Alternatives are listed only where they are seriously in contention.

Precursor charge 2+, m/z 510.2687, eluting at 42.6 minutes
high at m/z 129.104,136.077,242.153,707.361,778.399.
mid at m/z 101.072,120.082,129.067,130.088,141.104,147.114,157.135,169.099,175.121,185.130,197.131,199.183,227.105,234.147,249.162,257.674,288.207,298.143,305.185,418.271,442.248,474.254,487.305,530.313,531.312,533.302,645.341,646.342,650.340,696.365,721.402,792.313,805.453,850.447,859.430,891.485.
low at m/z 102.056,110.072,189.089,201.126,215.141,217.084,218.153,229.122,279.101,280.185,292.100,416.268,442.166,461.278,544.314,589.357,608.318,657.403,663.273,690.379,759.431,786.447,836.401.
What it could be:
* GALAGM(diox)AQLR | high
PTMs: dioxidation on M6
Molecular formula: C41H74N14O14S
Theoretical neutral mass: 1018.5230 Da
Precursor error: -0.1 ppm
Explained intensity: 48%
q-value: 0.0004
Order not fixed by the main ion series: G1-A2
Peak assignments: y6 (707.361), y7 (778.399), b3 (242.153), y1 (175.121), int(AL-CO) (157.135), y5 (650.340), y8 (891.485), a2 (101.072), y4 (487.305), int(AL) (185.130), b2 (129.067), y2 (288.207), int(AGM(diox)) (292.100), y3 (416.268)

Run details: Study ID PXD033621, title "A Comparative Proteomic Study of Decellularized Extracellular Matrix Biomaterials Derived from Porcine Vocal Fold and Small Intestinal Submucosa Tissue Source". The sample material stems from Sus scrofa. Experimental condition: material: small intestinal submucosa; treatment: decellularized (commercial). Proteolysis: trypsin. The measurements were made on Orbitrap Fusion.